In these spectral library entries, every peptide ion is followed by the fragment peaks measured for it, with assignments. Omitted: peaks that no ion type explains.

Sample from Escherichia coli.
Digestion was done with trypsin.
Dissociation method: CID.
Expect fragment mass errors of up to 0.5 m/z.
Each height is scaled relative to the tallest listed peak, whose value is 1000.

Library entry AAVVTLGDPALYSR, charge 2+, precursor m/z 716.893
262.12[75] = y2
313.10[69] = a4
341.12[65] = b4
411.03[82] = y7++
425.10[125] = y3
537.25[344] = b6-H2O
546.93[78] = y10++
555.20[275] = b6
612.27[131] = b7
688.35[65] = y6-H2O
706.36[207] = y6
707.57[359] = prec-H2O++
727.26[72] = b8
821.31[164] = y7
878.30[1000] = y8
879.27[236] = y8 iso1
991.43[166] = y9
1008.40[80] = b11
1092.44[259] = y10
1093.37[86] = y10 iso1
1153.44[68] = b12-H2O
1171.52[95] = b12
Estimated confidence: confident

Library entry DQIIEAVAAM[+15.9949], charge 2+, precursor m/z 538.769
166.00[65] = y1
237.06[90] = y2
244.04[23] = b2
308.07[584] = y3
357.11[46] = b3
407.12[235] = y4
408.14[43] = y4 iso1
470.13[113] = b4
471.13[35] = b4 iso1
478.10[198] = y5
479.21[57] = y5 iso1
599.15[194] = b5
600.13[33] = b5 iso1
607.18[147] = y6
608.19[31] = y6 iso1
670.24[262] = b6
671.24[68] = b6 iso1
720.25[77] = y7
721.28[26] = y7 iso1
769.26[1000] = b7
770.28[294] = b7 iso1
833.30[33] = y8
840.30[173] = b8
841.28[60] = b8 iso1
911.34[122] = b9
912.34[41] = b9 iso1
Estimated confidence: confident

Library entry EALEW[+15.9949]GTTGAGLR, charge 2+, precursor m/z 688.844
296.05[101] = b3-H2O
314.18[122] = b3
345.12[278] = y3
416.14[91] = y4
425.17[101] = b4-H2O
443.16[140] = b4
468.16[134] = y9++
473.22[386] = y5
532.21[112] = y10++
574.23[355] = y6
575.30[127] = y6 iso1
588.84[397] = y11++
624.20[94] = y12++
627.16[247] = b5-H2O
628.32[101] = b5-H2O iso1
645.17[285] = b5
657.31[89] = y7-H2O
658.23[123] = y7-NH3
675.22[217] = y7
679.83[691] = prec-H2O++
714.21[90] = y8-H2O
732.23[1000] = y8
733.23[240] = y8 iso1
785.27[99] = b7-H2O
803.21[87] = b7
886.29[102] = b8-H2O
904.28[112] = b8
916.38[120] = y9-H2O
934.33[765] = y9
935.35[219] = y9 iso1
1014.36[157] = b10-H2O
1032.33[110] = b10
1063.41[329] = y10
1064.45[113] = y10 iso1
Estimated confidence: probable